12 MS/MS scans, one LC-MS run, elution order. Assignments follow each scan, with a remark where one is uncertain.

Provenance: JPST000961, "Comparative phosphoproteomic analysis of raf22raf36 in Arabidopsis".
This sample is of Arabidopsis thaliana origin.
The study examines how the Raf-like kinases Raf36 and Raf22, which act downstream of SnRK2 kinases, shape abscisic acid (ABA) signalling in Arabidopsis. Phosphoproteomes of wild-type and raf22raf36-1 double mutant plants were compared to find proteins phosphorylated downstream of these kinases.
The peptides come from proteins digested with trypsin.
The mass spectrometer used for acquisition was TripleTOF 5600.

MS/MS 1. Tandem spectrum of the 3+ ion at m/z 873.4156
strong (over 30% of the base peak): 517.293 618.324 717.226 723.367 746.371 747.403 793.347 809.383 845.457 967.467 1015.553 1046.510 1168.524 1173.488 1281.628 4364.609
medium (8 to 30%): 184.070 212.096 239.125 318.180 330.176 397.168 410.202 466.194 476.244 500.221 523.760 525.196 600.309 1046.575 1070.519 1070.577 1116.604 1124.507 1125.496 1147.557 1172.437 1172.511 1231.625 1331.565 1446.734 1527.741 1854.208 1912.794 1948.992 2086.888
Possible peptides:
1. AFS[Phospho]ESDIQTLGTGNTGLVQSQLDR with an M+1 precursor, probability 0.30
2. AFSES[Phospho]DIQTLGTGNTGLVQSQLDR with an M+1 precursor, probability 0.30
3. AFS[Phospho]ESDIQTLGTGN[Deamidated]TGLVQSQLDR, probability 0.25
4. none of these, probability 0.15
Peaks accounted for for the first candidate: y5+ = 618.32, y6+ = 746.37, y7+ = 845.46, y9+ = 1015.55, y10+ = 1116.60, y14++ = 723.37, b6+ = 717.23, y5-H2O+ = 600.31

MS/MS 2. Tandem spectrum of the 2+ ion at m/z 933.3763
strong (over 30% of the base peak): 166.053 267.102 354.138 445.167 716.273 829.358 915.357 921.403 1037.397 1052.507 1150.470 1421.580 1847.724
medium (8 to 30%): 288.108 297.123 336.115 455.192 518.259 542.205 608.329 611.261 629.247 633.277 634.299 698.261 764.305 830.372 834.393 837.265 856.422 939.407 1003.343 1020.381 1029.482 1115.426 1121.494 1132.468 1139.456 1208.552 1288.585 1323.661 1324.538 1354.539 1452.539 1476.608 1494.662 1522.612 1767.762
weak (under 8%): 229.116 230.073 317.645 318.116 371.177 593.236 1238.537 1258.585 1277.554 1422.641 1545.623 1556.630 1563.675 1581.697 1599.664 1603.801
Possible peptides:
1. DNNTPS[Phospho]QSIISSSTSTM[Oxidation], probability 0.80
2. DNNTPSQS[Phospho]IISSSTSTM[Oxidation], probability 0.10
3. DNNT[Phospho]PSQSIISSSTSTM[Oxidation], probability 0.05
The fragments leave the site open.
Peaks accounted for for the first candidate: y1+ = 166.05, y2+ = 267.10, y3+ = 354.14, y5+ = 542.21, y6+ = 629.25, y7+ = 716.27, y8+ = 829.36, y10+ = 1029.48, y13+ = 1421.58, y14+ = 1522.61, b2+ = 230.07, b4+ = 445.17, b7+ = 837.27, b9+ = 1037.40, b10+ = 1150.47, b12+ = 1324.54, b15+ = 1599.66, y7-H2O+ = 698.26, b9-H3PO4+ = 939.41, b9-NH3+ = 1020.38, b10-H3PO4+ = 1052.51, b10-H2O+ = 1132.47, internal PS[Phospho]QSI = 593.24

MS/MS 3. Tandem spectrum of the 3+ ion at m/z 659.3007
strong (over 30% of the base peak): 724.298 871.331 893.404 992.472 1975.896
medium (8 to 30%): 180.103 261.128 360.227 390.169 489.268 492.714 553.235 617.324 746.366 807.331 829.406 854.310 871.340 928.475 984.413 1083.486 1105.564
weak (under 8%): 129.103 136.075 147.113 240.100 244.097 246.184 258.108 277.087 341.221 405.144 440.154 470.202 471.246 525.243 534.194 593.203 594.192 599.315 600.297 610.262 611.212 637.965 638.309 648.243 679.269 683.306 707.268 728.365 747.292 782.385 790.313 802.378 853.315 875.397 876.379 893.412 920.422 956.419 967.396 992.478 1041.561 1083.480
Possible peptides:
1. LM[Dioxidation]EYGNMLVM[Oxidation]EQENVK, probability 0.60
2. LMEYGNM[Dioxidation]LVM[Oxidation]EQENVK, probability 0.20
3. none of these, probability 0.20
The fragments leave the site open.
Peaks accounted for for the first candidate: y1+ = 147.11, y2+ = 246.18, y3+ = 360.23, y4+ = 489.27, y5+ = 617.32, y6+ = 746.37, y7+ = 893.40, y8+ = 992.47, y9+ = 1105.56, b7+ = 871.33, b8+ = 984.41, b9+ = 1083.49, y1-H2O+ = 129.10, y5-H2O+ = 599.32, y5-NH3+ = 600.30, y6-H2O+ = 728.37, y7-CH4SO+ = 829.41, y7-H2O+ = 875.40, y7-NH3+ = 876.38, y8-CH4SO+ = 928.48, y9-CH4SO+ = 1041.56, b7-H2O+ = 853.32, b7-NH3+ = 854.31, b8-NH3+ = 967.40, a8+ = 956.42, prec-CH4SO+++ = 637.97, internal EQ-H2O = 240.10, internal EQ = 258.11, internal M[Oxidation]E = 277.09, internal M[Oxidation]EQ = 405.14, imm. Y = 136.08

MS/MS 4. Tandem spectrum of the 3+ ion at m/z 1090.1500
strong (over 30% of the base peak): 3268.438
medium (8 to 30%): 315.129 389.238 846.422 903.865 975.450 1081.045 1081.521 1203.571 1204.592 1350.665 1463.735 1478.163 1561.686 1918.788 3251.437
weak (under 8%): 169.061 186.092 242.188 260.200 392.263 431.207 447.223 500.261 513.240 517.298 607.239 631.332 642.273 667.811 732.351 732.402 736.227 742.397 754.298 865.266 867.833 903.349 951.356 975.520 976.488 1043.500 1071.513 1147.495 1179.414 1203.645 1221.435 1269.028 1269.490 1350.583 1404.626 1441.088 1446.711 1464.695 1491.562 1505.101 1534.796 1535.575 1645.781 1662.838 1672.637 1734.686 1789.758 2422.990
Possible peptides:
1. NAEPTEC[Glutathione]EEQVAQALFDLENTNQELK, probability 0.85
2. none of these, probability 0.15
Peaks accounted for: y2+ = 260.20, y3+ = 389.24, y4+ = 517.30, y5+ = 631.33, y6+ = 732.40, y7+ = 846.42, y10+ = 1203.57, y11+ = 1350.67, y12+ = 1463.74, y13+ = 1534.80, y14+ = 1662.84, b3+ = 315.13, b5+ = 513.24, b6+ = 642.27, b8+ = 1179.41, b11+ = 1535.58, b13+ = 1734.69, b15+ = 1918.79, b19+ = 2422.99, y2-H2O+ = 242.19, y9-NH3+ = 1071.51, y12-NH3+ = 1446.71, y14-NH3+ = 1645.78, b2-NH3+ = 169.06, prec+ = 3268.44, internal ALFD = 447.22, internal PTEC[Glutathione] = 736.23

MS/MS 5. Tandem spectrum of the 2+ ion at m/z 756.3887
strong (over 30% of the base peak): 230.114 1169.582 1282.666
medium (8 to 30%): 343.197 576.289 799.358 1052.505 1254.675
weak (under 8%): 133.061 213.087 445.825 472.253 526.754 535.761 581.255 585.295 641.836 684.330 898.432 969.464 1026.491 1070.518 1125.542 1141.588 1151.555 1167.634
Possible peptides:
1. DRVTPDDVATVIPN, probability 0.99
Peaks accounted for: y1+ = 133.06, y2+ = 230.11, y3+ = 343.20, y11+ = 1141.59, b4+ = 472.25, b6+ = 684.33, b7+ = 799.36, b8+ = 898.43, b9+ = 969.46, b10+ = 1070.52, b10++ = 535.76, b11+ = 1169.58, b11++ = 585.30, b12+ = 1282.67, b12++ = 641.84, y2-NH3+ = 213.09, b10-H2O+ = 1052.51, b10-H2O++ = 526.75, b11-H2O++ = 576.29, a12+ = 1254.68

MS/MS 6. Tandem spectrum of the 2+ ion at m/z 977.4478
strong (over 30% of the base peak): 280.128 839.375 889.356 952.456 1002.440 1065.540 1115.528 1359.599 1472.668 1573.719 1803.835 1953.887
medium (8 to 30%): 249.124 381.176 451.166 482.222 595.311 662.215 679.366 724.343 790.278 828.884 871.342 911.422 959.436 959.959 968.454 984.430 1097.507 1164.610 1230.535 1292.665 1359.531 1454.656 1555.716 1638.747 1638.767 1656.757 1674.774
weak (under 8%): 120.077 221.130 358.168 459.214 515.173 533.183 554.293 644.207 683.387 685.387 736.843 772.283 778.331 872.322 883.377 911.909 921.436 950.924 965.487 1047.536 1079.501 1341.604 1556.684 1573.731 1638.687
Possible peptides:
1. DSGDGTEQVLLDELTTFN, probability 0.99
Peaks accounted for: y2+ = 280.13, y3+ = 381.18, y4+ = 482.22, y5+ = 595.31, y6+ = 724.34, y7+ = 839.38, y8+ = 952.46, y9+ = 1065.54, y10+ = 1164.61, y11+ = 1292.67, b6+ = 533.18, b7+ = 662.22, b8+ = 790.28, b9+ = 889.36, b10+ = 1002.44, b11+ = 1115.53, b12+ = 1230.54, b13+ = 1359.60, b14+ = 1472.67, b15+ = 1573.72, b16+ = 1674.77, y9-H2O+ = 1047.54, b6-H2O+ = 515.17, b7-H2O+ = 644.21, b8-H2O+ = 772.28, b9-H2O+ = 871.34, b9-NH3+ = 872.32, b10-H2O+ = 984.43, b11-H2O+ = 1097.51, b14-H2O+ = 1454.66, b15-H2O+ = 1555.72, b15-NH3+ = 1556.68, b16-H2O+ = 1656.76, b17-H2O+ = 1803.84, prec-H2O++ = 968.45, prec+ = 1953.89, internal TF-CO = 221.13, internal TF = 249.12

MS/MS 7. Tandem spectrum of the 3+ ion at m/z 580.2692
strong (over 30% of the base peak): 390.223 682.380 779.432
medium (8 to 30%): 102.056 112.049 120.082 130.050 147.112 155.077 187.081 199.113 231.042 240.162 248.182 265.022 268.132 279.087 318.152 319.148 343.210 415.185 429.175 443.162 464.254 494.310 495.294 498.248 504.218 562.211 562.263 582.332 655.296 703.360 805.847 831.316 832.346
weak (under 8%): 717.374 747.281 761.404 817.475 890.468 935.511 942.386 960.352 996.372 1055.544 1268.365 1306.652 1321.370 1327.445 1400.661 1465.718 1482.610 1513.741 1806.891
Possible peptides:
1. KFC[Glutathione]FEPTSFTVK, probability 0.85
2. none of these, probability 0.15
Peaks accounted for: y1+ = 147.11, y6+ = 682.38, y7+ = 779.43, y7++ = 390.22, y9+ = 1055.54, y11++ = 805.85, b4+ = 831.32, b5+ = 960.35, y8-H2O+ = 890.47, internal EPTS = 415.19, imm. E = 102.06, imm. F = 120.08

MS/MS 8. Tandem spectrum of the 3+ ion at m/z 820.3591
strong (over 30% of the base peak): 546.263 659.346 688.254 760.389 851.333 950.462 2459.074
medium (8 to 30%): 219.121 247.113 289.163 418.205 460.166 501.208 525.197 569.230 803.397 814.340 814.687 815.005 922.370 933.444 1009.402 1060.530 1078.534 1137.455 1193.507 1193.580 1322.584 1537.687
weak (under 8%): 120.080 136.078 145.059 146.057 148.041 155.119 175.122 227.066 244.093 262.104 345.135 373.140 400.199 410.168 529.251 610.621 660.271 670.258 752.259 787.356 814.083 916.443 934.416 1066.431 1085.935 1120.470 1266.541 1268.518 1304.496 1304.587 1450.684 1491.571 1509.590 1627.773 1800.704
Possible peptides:
1. M[Oxidation]VYDYYASGAEDQW[Trp->Kynurenin]TLQENR, probability 0.90
Peaks accounted for: y1+ = 175.12, y2+ = 289.16, y3+ = 418.21, y4+ = 546.26, y5+ = 659.35, y6+ = 760.39, y7+ = 950.46, y8+ = 1078.53, y10+ = 1322.58, y12+ = 1450.68, y13+ = 1537.69, b2+ = 247.11, b3+ = 410.17, b4+ = 525.20, b5+ = 688.25, b6+ = 851.33, b7+ = 922.37, b8+ = 1009.40, b9+ = 1066.43, b10+ = 1137.46, b13+ = 1509.59, b15+ = 1800.70, y3-H2O+ = 400.20, y7-NH3+ = 933.44, y8-H2O+ = 1060.53, y10-H2O+ = 1304.59, b5-H2O+ = 670.26, b13-H2O+ = 1491.57, a5+ = 660.27, prec-H2O+++ = 814.34, prec-NH3+++ = 814.69, internal DQ = 244.09, imm. Y = 136.08

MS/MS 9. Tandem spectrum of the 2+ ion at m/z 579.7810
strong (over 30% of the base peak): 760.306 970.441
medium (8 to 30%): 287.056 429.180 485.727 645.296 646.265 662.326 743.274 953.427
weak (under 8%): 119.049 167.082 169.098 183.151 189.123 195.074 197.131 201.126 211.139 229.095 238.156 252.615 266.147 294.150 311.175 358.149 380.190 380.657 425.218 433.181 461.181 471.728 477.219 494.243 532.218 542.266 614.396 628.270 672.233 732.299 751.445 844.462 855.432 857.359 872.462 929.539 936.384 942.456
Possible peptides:
1. APS[Phospho]PVNNPLLG, probability 0.90
2. PAS[Phospho]PVNNPLLG, probability 0.05
These differ by one swap of neighbours.
Peaks accounted for for the first candidate: y2+ = 189.12, b2+ = 169.10, b5+ = 532.22, b6+ = 646.27, b7+ = 760.31, b8+ = 857.36, b9+ = 970.44, b7-H3PO4+ = 662.33, b7-NH3+ = 743.27, b9-H3PO4+ = 872.46, internal PV = 197.13, internal NN = 229.10, internal PVN = 311.18, internal PVNN = 425.22, internal PS[Phospho]PV = 461.18

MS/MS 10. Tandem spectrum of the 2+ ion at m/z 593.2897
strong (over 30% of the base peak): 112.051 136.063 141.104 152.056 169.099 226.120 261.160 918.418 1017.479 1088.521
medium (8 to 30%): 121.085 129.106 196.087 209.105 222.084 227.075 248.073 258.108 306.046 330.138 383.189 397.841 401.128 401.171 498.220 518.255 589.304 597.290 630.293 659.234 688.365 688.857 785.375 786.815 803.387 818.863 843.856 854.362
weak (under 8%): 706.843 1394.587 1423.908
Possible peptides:
1. PAVDDVAADANK, probability 0.99
Peaks accounted for: y2+ = 261.16, y5+ = 518.26, y6+ = 589.30, y7+ = 688.37, y8+ = 803.39, y9+ = 918.42, y10+ = 1017.48, y11+ = 1088.52, b2+ = 169.10, b4+ = 383.19, b5+ = 498.22, b6+ = 597.29, y8-H2O+ = 785.38, a2+ = 141.10, internal AAD = 258.11, internal AVDD = 401.17

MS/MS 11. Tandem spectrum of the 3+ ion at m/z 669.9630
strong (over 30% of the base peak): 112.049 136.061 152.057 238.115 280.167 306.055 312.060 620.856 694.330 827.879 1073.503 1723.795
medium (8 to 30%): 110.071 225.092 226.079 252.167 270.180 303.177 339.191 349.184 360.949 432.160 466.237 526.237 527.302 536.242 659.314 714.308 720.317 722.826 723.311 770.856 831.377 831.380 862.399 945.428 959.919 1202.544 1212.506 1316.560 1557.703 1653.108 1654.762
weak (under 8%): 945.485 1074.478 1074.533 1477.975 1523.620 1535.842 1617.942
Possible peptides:
1. VSS[Phospho]PLQNEGANHNNYGAR, probability 0.95
Peaks accounted for: y3+ = 303.18, y4+ = 466.24, y6+ = 694.33, y7+ = 831.38, y8+ = 945.43, y10+ = 1073.50, y11+ = 1202.54, y12+ = 1316.56, y13++ = 722.83, y14+ = 1557.70, y15+ = 1654.76, y15++ = 827.88, y13-NH3++ = 714.31, y14-NH3++ = 770.86, y16-H3PO4+ = 1723.80, y16-H3PO4++ = 862.40, imm. H = 110.07

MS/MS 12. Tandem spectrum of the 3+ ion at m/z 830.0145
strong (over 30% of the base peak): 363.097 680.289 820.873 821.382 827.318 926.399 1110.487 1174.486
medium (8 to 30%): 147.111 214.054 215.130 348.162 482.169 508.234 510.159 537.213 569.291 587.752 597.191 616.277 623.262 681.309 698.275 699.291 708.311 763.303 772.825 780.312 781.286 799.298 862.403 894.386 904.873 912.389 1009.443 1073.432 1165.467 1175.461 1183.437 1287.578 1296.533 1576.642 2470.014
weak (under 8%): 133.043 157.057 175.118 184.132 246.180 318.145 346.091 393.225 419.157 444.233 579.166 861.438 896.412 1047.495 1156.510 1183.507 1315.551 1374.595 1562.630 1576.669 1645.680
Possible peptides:
1. C[Carbamidomethyl]SDFSTTIDSSLTMVM[Dioxidation]GDDM[Oxidation]VK, probability 0.40
2. C[Carbamidomethyl]SDFSTTIDSSLTM[Dioxidation]VMGDDM[Oxidation]VK, probability 0.40
3. C[Carbamidomethyl]SDFSTTIDSSLTM[Oxidation]VM[Dioxidation]GDDMVK, probability 0.10
The fragments leave the site open.
Peaks accounted for for the first candidate: y1+ = 147.11, y2+ = 246.18, y4+ = 508.23, y5+ = 623.26, y6+ = 680.29, y9+ = 1073.43, y9++ = 537.21, y10+ = 1174.49, y10++ = 587.75, y11+ = 1287.58, y12+ = 1374.60, y14+ = 1576.64, b3+ = 363.10, b4+ = 510.16, b5+ = 597.19, b7+ = 799.30, b8+ = 912.39, b15+ = 1645.68, y14-NH3++ = 780.31, b7-H2O+ = 781.29, b11-H2O+ = 1183.44, b12-H2O+ = 1296.53, a1+ = 133.04, a4+ = 482.17